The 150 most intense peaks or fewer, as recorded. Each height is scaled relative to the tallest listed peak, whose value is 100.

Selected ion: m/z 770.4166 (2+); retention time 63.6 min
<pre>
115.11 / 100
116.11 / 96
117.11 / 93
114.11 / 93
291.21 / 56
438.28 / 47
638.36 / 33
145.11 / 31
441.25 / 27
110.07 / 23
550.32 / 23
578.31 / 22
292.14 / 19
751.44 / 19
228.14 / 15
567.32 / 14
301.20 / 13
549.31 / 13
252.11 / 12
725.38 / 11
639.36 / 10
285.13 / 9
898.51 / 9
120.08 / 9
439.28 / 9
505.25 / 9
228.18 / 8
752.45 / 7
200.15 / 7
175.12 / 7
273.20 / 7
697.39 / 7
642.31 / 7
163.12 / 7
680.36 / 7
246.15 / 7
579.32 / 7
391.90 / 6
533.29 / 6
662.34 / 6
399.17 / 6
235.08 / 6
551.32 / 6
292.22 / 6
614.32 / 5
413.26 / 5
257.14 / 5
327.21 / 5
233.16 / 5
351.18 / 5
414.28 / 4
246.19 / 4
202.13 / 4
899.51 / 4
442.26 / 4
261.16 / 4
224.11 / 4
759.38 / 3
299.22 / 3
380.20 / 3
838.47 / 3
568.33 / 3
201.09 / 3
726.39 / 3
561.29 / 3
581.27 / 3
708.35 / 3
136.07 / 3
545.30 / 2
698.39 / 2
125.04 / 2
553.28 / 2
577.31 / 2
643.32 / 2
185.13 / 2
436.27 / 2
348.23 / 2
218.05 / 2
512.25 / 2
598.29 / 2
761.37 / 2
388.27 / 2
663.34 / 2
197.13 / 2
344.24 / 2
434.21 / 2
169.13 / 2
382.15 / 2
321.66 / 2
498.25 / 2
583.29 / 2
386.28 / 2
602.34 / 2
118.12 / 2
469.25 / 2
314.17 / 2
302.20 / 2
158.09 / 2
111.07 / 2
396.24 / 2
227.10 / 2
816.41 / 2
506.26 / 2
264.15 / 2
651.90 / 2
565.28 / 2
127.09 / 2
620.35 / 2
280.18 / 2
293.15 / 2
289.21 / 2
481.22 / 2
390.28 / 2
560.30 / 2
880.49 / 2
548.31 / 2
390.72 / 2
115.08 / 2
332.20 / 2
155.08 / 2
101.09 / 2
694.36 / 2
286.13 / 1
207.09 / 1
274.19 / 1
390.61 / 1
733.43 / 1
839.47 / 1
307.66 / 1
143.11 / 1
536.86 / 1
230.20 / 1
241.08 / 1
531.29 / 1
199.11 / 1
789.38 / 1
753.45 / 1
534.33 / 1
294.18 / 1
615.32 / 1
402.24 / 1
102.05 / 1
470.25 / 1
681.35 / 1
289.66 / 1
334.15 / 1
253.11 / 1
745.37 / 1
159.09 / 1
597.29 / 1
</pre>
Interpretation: [+144.1021]-M[+15.9949]VNHFIAEFK[+144.1021] - 0.99
Modifications: an iTRAQ 4-plex tag on the N-terminus, oxidation on M1 and an iTRAQ 4-plex tag on K10 | Calculated monoisotopic mass: 1538.8159 Da | Explained intensity: 77% | Bonds covered: 8 of 9 | Taxon: Homo sapiens | Precursor neutral mass: 1538.819 Da
Explained peaks:
mz,ion
115.11,tag reporter
116.11,tag reporter
117.11,tag reporter
114.11,tag reporter
291.21,y1
438.28,y2
638.36,y4
145.11,tag ion
441.25,b3-64
110.07,imm H
578.31,b4-64
292.14,b1
751.44,y5
567.32,y3
549.31,y3-18
252.11,int. NH
725.38,b5-64
639.36,y4 isotope
285.13,int. HF
898.51,y6
120.08,imm F
439.28,y2 isotope
505.25,b3
752.45,y5 isotope
273.20,y1-18
642.31,b4
579.32,b4-64 isotope
399.17,int. NHF
292.22,y1 isotope
614.32,a4
257.14,int. HF-28
327.21,b2-64
233.16,int. FI-28
351.18,int. VNH
899.51,y6 isotope
442.26,b3-64 isotope
261.16,int. FI
224.11,int. NH-28
838.47,b6-64
568.33,y3 isotope
201.09,int. AE
726.39,b5-64 isotope
643.32,b4 isotope
185.13,int. IA
512.25,int. NHFI
761.37,a5
498.25,int. VNHF
118.12,tag reporter isotope
469.25,int. HFIA
314.17,int. IAE
111.07,imm H isotope
506.26,b3 isotope
264.15,a1
620.35,y4-18
293.15,b1 isotope
332.20,int. FIA
286.13,int. HF isotope
274.19,y1-17
733.43,y5-18
839.47,b6-64 isotope
789.38,b5
753.45,y5 2nd isotope
615.32,a4 isotope
102.05,imm E
253.11,int. NH isotope

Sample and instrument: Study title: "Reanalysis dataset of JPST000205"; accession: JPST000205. Taxonomy: Homo sapiens. iTRAQ 4-plex labelled peptides from HCT116 clones, SCX fractionation, reversed-phase LC-MS/MS on LTQ Orbitrap Velos with HCD (and CID) fragmentation. Conditions of this sample: strain: HCT116; material: cells; health: colorectal cancer; itraq mix: metastatic clone (116, 117) vs non-metastatic parent clone (114, 115). Digestion was done with trypsin. Tandem mass spectra were obtained on LTQ Orbitrap Velos.